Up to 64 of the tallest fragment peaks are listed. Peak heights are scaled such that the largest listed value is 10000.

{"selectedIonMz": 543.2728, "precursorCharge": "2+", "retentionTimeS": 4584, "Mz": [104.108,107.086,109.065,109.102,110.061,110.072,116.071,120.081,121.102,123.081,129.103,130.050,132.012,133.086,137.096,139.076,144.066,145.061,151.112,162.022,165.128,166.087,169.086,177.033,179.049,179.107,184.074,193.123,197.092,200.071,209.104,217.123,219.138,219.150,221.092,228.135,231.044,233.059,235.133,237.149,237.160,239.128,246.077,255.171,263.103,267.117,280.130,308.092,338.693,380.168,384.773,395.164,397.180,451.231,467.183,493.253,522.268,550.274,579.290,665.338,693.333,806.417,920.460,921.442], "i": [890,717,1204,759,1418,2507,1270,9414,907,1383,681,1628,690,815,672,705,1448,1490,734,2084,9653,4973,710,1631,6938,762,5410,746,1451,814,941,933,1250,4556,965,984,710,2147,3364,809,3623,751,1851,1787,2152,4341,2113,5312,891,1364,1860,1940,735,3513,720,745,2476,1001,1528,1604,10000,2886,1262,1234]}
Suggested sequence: [Acetyl]-TAVHAGNINF, probability 0.99
Error: +0.8 ppm; Explained intensity: 37%; Bond coverage: 7 of 9; Protein match: Catenin alpha-1 (Ctnna1, P26231); Neutral mass: 1084.531 Da; Residues the ladder does not order: A2-H4
Peaks accounted for:
110.072  immonium H
116.071  a1
120.081  immonium F
144.066  b1
166.087  y1
197.092  b2-H2O
263.103  y2-NH3
280.130  y2
380.168  internal-HAGN
451.231  b4
522.268  b5
579.290  b6
665.338  a7
693.333  b7
806.417  b8
920.460  b9

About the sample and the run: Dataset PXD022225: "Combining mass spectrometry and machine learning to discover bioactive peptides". Species: Mus musculus. Sample conditions: material: liver; strain: C57BL/KS; genotype: Lepr db/+; health: lean control; time: age 15 weeks. A protease was not used on the sample before the peptides were measured. Fragmentation was done with HCD.